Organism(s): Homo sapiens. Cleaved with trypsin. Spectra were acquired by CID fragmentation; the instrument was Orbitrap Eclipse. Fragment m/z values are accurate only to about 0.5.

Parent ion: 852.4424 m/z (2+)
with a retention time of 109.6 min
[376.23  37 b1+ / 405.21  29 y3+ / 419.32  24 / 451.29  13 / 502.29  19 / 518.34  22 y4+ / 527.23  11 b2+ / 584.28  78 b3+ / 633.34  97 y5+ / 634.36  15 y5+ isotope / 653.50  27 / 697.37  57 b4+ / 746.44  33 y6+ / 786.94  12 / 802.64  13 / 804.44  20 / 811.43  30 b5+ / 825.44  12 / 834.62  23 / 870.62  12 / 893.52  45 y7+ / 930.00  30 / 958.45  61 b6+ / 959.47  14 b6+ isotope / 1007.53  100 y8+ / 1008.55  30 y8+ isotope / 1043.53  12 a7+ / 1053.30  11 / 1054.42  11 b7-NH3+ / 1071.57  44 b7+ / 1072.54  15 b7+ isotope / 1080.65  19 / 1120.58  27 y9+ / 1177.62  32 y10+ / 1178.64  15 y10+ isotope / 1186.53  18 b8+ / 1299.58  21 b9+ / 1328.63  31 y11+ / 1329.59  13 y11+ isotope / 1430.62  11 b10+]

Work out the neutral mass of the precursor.
The calculation (m/z − 1.00728) × 2 returns 1702.870 Da.

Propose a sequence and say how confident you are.
[+304.2071]-AC[+47.9847]GLNFIDLMVR
Chance of being right: 90%

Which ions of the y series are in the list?
y3, y4, y5, y6, y7, y8, y9, y10 and y11.

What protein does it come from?
Synaptic vesicle membrane protein VAT-1 homolog-like (VAT1L, Q9HCJ6), residues 77 to 88.